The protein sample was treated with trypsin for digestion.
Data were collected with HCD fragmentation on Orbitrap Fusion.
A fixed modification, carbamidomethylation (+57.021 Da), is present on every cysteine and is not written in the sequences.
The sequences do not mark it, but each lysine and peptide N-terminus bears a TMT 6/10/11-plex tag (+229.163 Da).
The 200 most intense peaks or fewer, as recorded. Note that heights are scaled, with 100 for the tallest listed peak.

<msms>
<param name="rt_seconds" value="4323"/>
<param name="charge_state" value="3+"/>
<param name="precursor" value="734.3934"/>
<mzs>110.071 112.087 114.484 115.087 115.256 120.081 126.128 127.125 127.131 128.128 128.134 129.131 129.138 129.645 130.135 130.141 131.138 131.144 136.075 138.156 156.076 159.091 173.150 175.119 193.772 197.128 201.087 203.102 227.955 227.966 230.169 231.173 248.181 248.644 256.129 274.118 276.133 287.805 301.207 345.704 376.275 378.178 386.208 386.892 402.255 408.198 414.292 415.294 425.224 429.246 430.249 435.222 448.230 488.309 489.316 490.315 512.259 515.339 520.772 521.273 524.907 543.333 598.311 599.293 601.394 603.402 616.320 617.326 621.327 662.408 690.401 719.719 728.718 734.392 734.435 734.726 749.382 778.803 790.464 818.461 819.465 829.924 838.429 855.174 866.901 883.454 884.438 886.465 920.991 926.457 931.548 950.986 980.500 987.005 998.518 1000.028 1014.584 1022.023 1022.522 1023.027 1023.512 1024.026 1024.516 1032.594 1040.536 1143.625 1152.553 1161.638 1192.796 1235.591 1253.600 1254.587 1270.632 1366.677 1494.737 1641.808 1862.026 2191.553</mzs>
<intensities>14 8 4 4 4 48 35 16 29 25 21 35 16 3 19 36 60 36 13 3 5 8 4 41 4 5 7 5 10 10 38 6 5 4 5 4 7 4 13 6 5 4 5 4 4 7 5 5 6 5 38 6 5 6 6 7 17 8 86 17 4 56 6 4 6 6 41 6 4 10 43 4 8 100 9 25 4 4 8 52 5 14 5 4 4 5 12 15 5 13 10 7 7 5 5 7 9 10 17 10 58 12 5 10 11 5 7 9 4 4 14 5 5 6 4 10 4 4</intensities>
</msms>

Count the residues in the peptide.
Residues: 17.

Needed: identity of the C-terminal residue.
Arginine [R].

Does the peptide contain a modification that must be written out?
No, none.

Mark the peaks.
y1 = 175.119; y3 = 448.230; y5 = 616.320; y7 = 886.465; y9 = 1040.536; y9^2 = 520.772; y11 = 1270.632; y14^2 = 829.924; y16^2 = 950.986; b1 = 301.207; b2 = 430.249; b3 = 543.333; b4 = 690.401; b5 = 818.461; b6 = 931.548; b7 = 1032.594; b8 = 1161.638; b15^2 = 920.991; y5-H2O = 598.311; y5-NH3 = 599.293; y7-NH3^2 = 435.222; y8-NH3 = 926.457; y9-H2O = 1022.522; y9-NH3 = 1023.512; y9-NH3^2 = 512.259; y10-NH3 = 1152.553; y11-NH3 = 1253.600; y12-NH3 = 1366.677; y13-NH3 = 1494.737; y14-NH3 = 1641.808; b7-H2O = 1014.584; b8-H2O = 1143.625; a2 = 402.255; a3 = 515.339; a4 = 662.408; a5 = 790.464; precursor-NH3^3 = 728.718; precursor^3 = 734.392; internal PAS = 256.129; internal SW = 274.118; internal FQ = 276.133; internal PGNR = 425.224; R-NH3 immonium = 112.087; F immonium = 120.081; W immonium = 159.091; whole tag = 230.169; tag reporter = 126.128; tag reporter = 127.125; tag reporter = 127.131; tag reporter = 128.128; tag reporter = 128.134; tag reporter = 129.131; tag reporter = 129.138; tag reporter = 130.135; tag reporter = 130.141; tag reporter = 131.138; tag reporter = 131.144; whole tag 13C = 231.173; y9^2 13C = 521.273; y5 13C = 617.326; precursor^3 13C = 734.726; b5 13C = 819.465; y9-NH3 13C = 1024.516

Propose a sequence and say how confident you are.
AEIFQLTEPGNRPASWR 0.99

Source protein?
Nucleoporin Ndc1 (Ndc1, Q9VCG4), residues 331 to 347.

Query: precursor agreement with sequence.
The calculated m/z is 734.3937, so the error is -0.4 ppm.

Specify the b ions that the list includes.
b1, b2, b3, b4, b5, b6, b7, b8 and b15.

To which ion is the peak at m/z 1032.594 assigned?
The peak at m/z 1032.594 is the ion b7, which here means the first 7 residues (AEIFQLT), charge 1+.